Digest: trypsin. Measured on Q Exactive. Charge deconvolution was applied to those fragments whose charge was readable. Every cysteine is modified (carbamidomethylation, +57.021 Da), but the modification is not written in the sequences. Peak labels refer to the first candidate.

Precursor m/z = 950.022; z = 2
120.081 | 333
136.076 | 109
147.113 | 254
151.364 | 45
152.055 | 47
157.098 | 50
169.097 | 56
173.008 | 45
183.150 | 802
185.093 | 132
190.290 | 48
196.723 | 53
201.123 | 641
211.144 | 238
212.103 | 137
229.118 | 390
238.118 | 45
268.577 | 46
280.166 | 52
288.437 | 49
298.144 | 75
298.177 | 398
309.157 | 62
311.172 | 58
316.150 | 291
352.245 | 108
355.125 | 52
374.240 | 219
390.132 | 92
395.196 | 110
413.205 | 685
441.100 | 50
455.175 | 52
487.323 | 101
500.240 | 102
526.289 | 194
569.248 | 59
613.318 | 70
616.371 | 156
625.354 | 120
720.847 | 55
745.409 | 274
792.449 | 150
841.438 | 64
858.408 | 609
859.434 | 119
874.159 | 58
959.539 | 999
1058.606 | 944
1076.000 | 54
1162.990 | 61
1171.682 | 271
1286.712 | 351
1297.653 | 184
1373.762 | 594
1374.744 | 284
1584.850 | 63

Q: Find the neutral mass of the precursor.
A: From (m/z − 1.00728) × 2 we get 1898.029 Da.

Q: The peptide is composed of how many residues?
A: A total of 17 residues.

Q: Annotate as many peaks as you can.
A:
147.11  y1
374.24  y3
487.32  y4
616.37  y5
745.41  y6
959.54  y8
1058.61  y9
1171.68  y10
1286.71  y11
1373.76  y12
792.45  y14++
229.12  b2
316.15  b3
413.21  b4
526.29  b5
613.32  b6
841.44  b8
298.14  b3-H2O
395.20  b4-H2O
201.12  a2
157.10  internal-SP-CO
183.15  internal-PI-CO
185.09  internal-SP
211.14  internal-PI
280.17  internal-ISP-H2O
298.18  internal-ISP
625.35  internal-PISDIV

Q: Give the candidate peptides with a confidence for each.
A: DISPISDIVTLEELNLK
Reliability: 99%

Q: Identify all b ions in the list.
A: b2, b3, b4, b5, b6 and b8.

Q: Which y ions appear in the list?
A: y1, y3, y4, y5, y6, y8, y9, y10, y11, y12 and y14.

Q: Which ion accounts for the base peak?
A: The ion observed at m/z 959.539 is y8. It represents the last 8 residues (TLEELNLK), charge 1+.